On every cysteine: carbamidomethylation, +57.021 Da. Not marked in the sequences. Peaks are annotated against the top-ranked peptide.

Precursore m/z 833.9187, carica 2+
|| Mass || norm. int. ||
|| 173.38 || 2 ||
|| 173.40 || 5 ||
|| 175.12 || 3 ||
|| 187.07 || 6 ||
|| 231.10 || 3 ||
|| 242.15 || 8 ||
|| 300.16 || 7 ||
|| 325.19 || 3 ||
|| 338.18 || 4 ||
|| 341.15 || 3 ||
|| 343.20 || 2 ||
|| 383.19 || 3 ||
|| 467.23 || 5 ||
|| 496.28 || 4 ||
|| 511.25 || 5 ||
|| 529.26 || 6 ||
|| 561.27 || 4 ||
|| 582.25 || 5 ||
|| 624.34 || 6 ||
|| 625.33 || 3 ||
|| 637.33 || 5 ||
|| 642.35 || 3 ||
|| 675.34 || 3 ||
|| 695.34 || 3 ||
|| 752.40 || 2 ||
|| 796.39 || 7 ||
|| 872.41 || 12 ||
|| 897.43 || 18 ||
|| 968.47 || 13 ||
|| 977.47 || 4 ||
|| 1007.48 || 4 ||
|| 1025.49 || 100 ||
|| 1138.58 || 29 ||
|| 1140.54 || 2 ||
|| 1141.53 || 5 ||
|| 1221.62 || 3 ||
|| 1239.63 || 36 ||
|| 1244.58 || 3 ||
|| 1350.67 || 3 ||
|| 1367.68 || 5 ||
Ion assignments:
175.12: y1
338.18: y2
467.23: y3
582.25: y4
695.34: y5
796.39: y6
897.43: y7
968.47: y8
1025.49: y9
1138.58: y10
1239.63: y11
1367.68: y12
187.07: b2
300.16: b3
529.26: b5
642.35: b6
1007.48: y9-H2O
1221.62: y11-H2O
1350.67: y12-NH3
675.34: y12-H2O^2
511.25: b5-H2O
624.34: b6-H2O
752.40: b8-H2O
242.15: int(LQ)
325.19: int(LQT-H2O)
343.20: int(LQT)
Peptide candidates: {"GELQTIGATTIDEYR": "very high"}
Mods: none
Mass error: +1.1 ppm
Explained intensity: 83%
Protein match: ATP-dependent Clp protease ATP-binding subunit ClpC1 (clpC1, A0A0D8FUM5)
Protein positions: 327-341
Protein's organism: Ferrimicrobium acidiphilum
Neutral mass: 1665.823 Da

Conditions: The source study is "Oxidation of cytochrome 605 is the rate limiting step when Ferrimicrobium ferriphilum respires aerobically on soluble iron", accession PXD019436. In terms of species, the sample is from Ferrimicrobium acidiphilum DSM 19497. Experimental condition: run type: fraction series; strain: DSM 19497; material: cells; fraction: basic reverse phase fraction 06. Proteins were cut into peptides with trypsin. MS instrument: Orbitrap Fusion | fragmentation: HCD.